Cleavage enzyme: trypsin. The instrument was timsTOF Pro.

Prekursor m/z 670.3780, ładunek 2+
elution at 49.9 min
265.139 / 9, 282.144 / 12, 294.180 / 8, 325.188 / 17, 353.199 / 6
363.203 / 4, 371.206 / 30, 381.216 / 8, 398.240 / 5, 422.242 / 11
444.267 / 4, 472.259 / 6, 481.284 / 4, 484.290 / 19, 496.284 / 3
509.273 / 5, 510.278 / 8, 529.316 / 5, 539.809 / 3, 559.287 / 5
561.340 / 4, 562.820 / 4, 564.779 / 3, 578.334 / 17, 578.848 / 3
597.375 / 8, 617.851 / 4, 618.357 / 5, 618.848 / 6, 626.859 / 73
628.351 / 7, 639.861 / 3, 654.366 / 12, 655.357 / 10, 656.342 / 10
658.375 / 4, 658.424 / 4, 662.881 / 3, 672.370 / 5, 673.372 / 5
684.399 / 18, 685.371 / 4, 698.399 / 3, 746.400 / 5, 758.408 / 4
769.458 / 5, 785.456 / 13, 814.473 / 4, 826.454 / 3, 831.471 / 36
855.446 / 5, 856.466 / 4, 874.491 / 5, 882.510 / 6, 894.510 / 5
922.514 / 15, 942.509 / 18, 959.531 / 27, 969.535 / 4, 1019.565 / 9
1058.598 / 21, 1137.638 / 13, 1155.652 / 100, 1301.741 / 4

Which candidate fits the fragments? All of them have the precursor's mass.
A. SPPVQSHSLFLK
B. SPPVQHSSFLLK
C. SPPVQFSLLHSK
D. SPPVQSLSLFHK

Choose C, SPPVQFSLLHSK. b and y ions with a match: 9 for A, 9 for B, 16 for C and 9 for D.

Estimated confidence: 99%
Explained peaks: 1155.652 y10, 626.859 y11^2, 831.471 y7, 371.206 y3, 959.531 y8, 1058.598 y9, 484.290 y4, 684.399 y6, 942.509 y8-NH3, 578.334 y10^2, 325.188 internal PVQ, 1137.638 y10-H2O, 282.144 b3, 422.242 internal PPVQ, 656.342 b6, 597.375 y5, 294.180 internal PPV, 381.216 b4, 628.351 a6, 353.199 y3-H2O, 472.259 internal PVQF, 618.357 y11-H2O^2 isotope, 672.370 internal PVQFSL, 509.273 b5, 559.287 internal PVQFS, 617.851 y11-H2O^2, 856.466 b8, 969.535 b9, 363.203 b4-H2O